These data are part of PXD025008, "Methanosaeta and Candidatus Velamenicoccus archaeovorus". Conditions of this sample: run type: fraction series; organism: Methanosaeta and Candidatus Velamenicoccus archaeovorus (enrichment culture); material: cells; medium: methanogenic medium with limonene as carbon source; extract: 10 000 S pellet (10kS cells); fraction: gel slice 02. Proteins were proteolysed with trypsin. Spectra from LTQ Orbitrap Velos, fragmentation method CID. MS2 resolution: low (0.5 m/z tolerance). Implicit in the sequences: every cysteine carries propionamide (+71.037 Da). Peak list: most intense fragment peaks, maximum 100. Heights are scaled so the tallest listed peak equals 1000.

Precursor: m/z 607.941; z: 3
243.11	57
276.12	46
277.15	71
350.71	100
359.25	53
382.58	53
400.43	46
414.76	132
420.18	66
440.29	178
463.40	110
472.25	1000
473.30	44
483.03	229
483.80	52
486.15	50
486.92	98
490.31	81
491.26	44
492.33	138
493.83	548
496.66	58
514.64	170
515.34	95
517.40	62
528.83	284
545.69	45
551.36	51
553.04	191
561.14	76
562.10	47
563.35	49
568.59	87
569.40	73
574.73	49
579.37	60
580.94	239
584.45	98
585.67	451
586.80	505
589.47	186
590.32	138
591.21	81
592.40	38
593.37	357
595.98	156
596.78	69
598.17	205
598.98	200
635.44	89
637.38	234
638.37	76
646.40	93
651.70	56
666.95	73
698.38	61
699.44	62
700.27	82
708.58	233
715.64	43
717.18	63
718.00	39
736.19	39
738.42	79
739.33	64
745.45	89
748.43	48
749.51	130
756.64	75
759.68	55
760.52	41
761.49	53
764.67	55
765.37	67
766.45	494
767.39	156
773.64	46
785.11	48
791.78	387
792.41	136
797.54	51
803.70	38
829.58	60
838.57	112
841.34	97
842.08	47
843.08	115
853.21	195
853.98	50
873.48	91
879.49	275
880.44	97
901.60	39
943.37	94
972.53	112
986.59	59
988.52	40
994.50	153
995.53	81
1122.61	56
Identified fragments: 472.25 [b7++]; 766.45 [y6]; 593.37 [b9++]; 528.83 [b8++]; 879.49 [y7]; 637.38 [y5]; 440.29 [y7++]; 767.39 [y6 M+1]; 994.50 [y8]; 414.76 [b6++]; 843.08 [y13++]; 838.57 [b13++]; 463.40 [b7-H2O++]; 350.71 [b5++]; 584.45 [b9-H2O++]; 880.44 [y7 M+1]; 943.37 [b7]; 635.44 [y10++]; 700.27 [b5]; 490.31 [y4]; 995.53 [y8 M+1]; 638.37 [y5 M+1]; 666.95 [b10++]; 420.18 [b3-H2O]; 1122.61 [y9]; 761.49 [y12++]; 748.43 [y6-H2O]; 276.12 [y2]
Top hit: HYHDM[+15.9949]QDIEFTIEK
Probability correct: 99%
Mods: oxidation on M5
Elemental formula: C80H116N20O27S
Intensity explained: 38%
Cleavages seen: 11 of 13
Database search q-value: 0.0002